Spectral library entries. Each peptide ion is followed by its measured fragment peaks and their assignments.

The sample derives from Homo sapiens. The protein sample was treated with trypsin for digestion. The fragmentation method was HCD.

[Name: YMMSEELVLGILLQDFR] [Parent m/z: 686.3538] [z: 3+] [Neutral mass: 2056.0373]
mz	I	assignment
120.081	2	F immonium
131.298	1
133.086	3
134.994	1
136.076	9	Y immonium
143.118	3	int LG-CO
150.120	1
171.113	2	int LG
175.119	12	y_1
177.005	2
185.062	2
199.181	12	int IL-CO
219.113	22	y_3²⁺
227.175	4	int IL
229.086	4
242.150	3	int LQ
244.094	2	int QD
267.116	19	a_2
275.298	2
284.197	8	int LGI
295.111	15	b_2
322.188	75	y_2
369.289	3
384.078	10
397.283	3	int LGIL
431.091	4
432.002	4
437.216	25	y_3
459.209	3	int SEEL
483.150	5
506.359	2
546.324	3
548.255	4	y_4-NH3
549.303	3
565.273	61	y_4
565.355	3
648.373	3
678.357	100	y_5
791.444	48	y_6
801.435	3
834.363	3
861.479	9
872.608	3
884.359	13	b_7
904.523	10	y_7
961.545	35	y_8
983.420	14	b_8
1074.636	8	y_9
1096.536	4
1135.510	4	b_10-H2O
1153.539	20	b_10
1266.606	6	b_11
1268.615	4
ID confidence: 0.99

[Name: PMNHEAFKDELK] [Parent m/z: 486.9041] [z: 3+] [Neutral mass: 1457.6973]
mz	I	assignment
110.071	9	H immonium
120.080	8	F immonium
129.102	36	y_1-H2O
130.086	15	y_1-NH3
136.075	9
147.112	21	y_1
153.101	20
157.133	10
185.128	5
201.105	21	a_2
213.992	20
226.606	7
229.099	9	b_2
232.002	13
241.997	7
245.076	8
245.111	5
252.107	10
253.127	9
255.018	44
256.001	4
256.997	16
260.196	29	y_2
291.127	8
305.124	21	b_5²⁺
340.642	9	b_6²⁺
343.143	4	b_3
370.997	4
371.228	5	y_3-H2O
383.146	4	int MNH
389.237	10	y_3
435.728	10
452.200	4
454.980	13
455.965	51
464.953	8
465.962	21
468.985	4
478.980	4
479.967	15
480.198	11	b_4
481.565	4
496.993	100
504.265	19	y_4
507.972	9
535.736	9	b_9²⁺
558.785	15	y_9²⁺
586.252	4
600.258	12	b_10²⁺
607.292	5	y_10-NH3²⁺
609.243	5	b_5
615.808	19	y_10²⁺
616.311	20	y_10²⁺ iso1
632.355	9	y_5
660.332	5
672.814	9	y_11-NH3²⁺
680.278	5	b_6
681.329	31	y_11²⁺
779.425	8	y_6
789.370	16
827.339	5	b_7
850.463	15	y_7
874.468	9
979.502	9	y_8
ID confidence: 0.99